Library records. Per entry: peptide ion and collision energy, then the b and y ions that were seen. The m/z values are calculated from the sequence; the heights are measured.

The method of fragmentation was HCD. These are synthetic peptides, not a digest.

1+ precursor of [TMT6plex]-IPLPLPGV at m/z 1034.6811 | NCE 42
```
175.108 3 y(2)
272.160 88 y(3)
343.254 100 b(1)
385.245 3 y(4)
440.307 22 b(2)
553.391 17 b(3)
```

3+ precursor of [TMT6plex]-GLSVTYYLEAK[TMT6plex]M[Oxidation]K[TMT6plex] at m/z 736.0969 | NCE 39
```
287.192 46 b(1)
376.276 100 y(1)
400.276 50 b(2)
476.307 12 y(4)^2
487.308 73 b(3)
523.311 8 y(2)
540.828 4 y(5)^2
586.376 58 b(4)
678.902 4 y(7)^2
687.424 77 b(5)
842.490 27 b(11)^2
850.487 58 b(6)
951.606 8 y(4)
1013.551 42 b(7)
1126.635 15 b(8)
1255.677 15 b(9)
1326.714 12 b(10)
```

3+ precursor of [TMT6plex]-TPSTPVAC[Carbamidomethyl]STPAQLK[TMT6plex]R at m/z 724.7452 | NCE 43
```
175.119 45 y(1)
266.692 2 y(2)^2
331.218 100 b(1)
387.263 3 y(4)^2
428.271 3 b(2)
471.308 20 y(6)^2
515.303 15 b(3)
521.832 6 y(7)^2
532.377 4 y(2)
565.348 5 y(8)^2
616.350 78 b(4)
645.364 6 y(9)^2
645.461 4 y(3)
680.882 12 y(10)^2
730.416 5 y(11)^2
773.519 4 y(4)
778.943 23 y(12)^2
812.472 16 b(6)
829.466 5 y(13)^2
844.557 5 y(5)
872.982 3 y(14)^2
921.509 6 y(15)^2
941.609 39 y(6)
999.558 3 b(15)^2
1042.657 5 y(7)
1129.689 11 y(8)
1289.720 11 y(9)
1360.757 11 y(10)
1556.878 7 y(12)
```

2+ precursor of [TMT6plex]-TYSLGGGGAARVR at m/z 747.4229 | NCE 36
```
175.119 95 y(1)
274.187 24 y(2)
331.218 100 b(1)
494.281 67 b(2)
500.786 10 y(11)^2
581.313 90 b(3)
582.318 38 y(12)^2
610.833 71 b(11)^2
660.367 48 b(12)^2
694.397 48 b(4)
743.427 19 y(8)
751.419 24 b(5)
800.449 52 y(9)
808.440 14 b(6)
865.462 14 b(7)
913.533 19 y(10)
922.483 14 b(8)
993.520 19 b(9)
1000.565 29 y(11)
1064.557 10 b(10)
1163.628 29 y(12)
1319.727 29 b(12)
```

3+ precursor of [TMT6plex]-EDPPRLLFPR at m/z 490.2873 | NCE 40
```
175.119 17 y(1)
272.172 9 y(2)
359.213 25 b(1)
401.258 4 y(6)^2
412.727 2 b(5)^2
419.240 6 y(3)
449.785 12 y(7)^2
469.269 1 b(6)^2
474.240 100 b(2)
498.311 67 y(8)^2
525.811 2 b(7)^2
532.324 10 y(4)
571.292 5 b(3)
645.408 17 y(5)
898.562 1 y(7)
```

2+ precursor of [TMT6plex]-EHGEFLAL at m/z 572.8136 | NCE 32
```
132.102 4 y(1)
203.139 7 y(2)
341.672 40 b(4)^2
359.213 2 b(1)
415.206 100 b(5)^2
471.748 22 b(6)^2
496.272 4 b(2)
507.266 8 b(7)^2
553.293 2 b(3)
682.336 16 b(4)
829.404 19 b(5)
942.488 6 b(6)
1013.525 1 b(7)
```